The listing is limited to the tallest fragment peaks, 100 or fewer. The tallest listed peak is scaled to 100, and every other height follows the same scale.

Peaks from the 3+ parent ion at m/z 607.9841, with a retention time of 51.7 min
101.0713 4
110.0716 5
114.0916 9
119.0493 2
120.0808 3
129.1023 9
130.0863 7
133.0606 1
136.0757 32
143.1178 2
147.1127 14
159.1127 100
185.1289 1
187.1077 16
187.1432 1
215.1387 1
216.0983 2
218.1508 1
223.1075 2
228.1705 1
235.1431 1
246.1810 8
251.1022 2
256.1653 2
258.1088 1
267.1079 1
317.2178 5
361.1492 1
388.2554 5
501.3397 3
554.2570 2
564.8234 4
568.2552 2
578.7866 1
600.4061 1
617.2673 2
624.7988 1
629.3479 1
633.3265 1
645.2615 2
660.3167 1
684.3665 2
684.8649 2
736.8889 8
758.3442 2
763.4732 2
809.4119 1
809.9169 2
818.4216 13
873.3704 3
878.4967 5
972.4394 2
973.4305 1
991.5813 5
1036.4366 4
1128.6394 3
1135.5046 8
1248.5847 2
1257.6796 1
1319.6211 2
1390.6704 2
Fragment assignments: imm. Q at 101.0713, imm. H at 110.0716, y1-H2O at 129.1023, y1-NH3 at 130.0863, imm. Y at 136.0757, y1 at 147.1127, y3++ at 159.1127, internal IA at 185.1289, b2 at 187.1077, internal SQ at 216.0983, internal YS-CO at 223.1075, y2-H2O at 228.1705, y2 at 246.1810, internal YS at 251.1022, internal IAA at 256.1653, internal QE at 258.1088, internal EH at 267.1079, y3 at 317.2178, y4 at 388.2554, y5 at 501.3397, y10++ at 564.8234, y6 at 600.4061, y11++ at 629.3479, y12-H2O++ at 684.3665, y12-NH3++ at 684.8649, y13++ at 736.8889, y7 at 763.4732, y14-H2O++ at 809.4119, y14-H2O++ isotope at 809.9169, y14++ at 818.4216, y8 at 878.4967, y9 at 991.5813, y10 at 1128.6394, y11 at 1257.6796
Candidate: SVYSQEHLDYVIAAVK (0.99)
Precursor error: -0.2 ppm | Share of listed intensity explained: 81% | Bond coverage: 13 of 15 | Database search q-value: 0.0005 | Measured neutral mass: 1820.930 Da

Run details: Digestion enzyme: trypsin. These are HCD spectra acquired on Q Exactive HF.